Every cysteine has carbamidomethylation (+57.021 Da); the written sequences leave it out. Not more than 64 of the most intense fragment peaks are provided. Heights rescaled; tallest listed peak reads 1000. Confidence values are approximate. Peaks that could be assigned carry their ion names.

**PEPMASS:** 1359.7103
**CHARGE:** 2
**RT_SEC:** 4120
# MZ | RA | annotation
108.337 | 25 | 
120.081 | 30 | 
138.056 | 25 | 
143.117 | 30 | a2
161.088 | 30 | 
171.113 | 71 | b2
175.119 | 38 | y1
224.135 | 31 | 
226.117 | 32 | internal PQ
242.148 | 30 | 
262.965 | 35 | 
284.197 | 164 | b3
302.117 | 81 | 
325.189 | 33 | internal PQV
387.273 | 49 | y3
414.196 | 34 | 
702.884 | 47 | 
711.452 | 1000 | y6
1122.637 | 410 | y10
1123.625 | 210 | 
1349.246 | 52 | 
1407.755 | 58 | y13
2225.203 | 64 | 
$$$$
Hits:
1. AVLVGGEWSPSLDGLDPQADPQVLVR - 90%
PTMs: none; Calculated monoisotopic mass: 2717.4024 Da; Intensity explained: 73%; Bonds covered: 7 of 25; Species: Mus musculus; Neutral mass: 2717.406 Da; Residues the ladder does not order: A1-V2, V4-D13, G14-D16, P17-D20, P21-V23, L24-V25

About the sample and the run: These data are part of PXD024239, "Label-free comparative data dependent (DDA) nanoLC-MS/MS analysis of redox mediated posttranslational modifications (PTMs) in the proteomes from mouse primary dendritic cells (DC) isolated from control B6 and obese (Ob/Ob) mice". Sample organism: Mus musculus. Digested with trypsin. The instrument in this experiment was Q Exactive HF.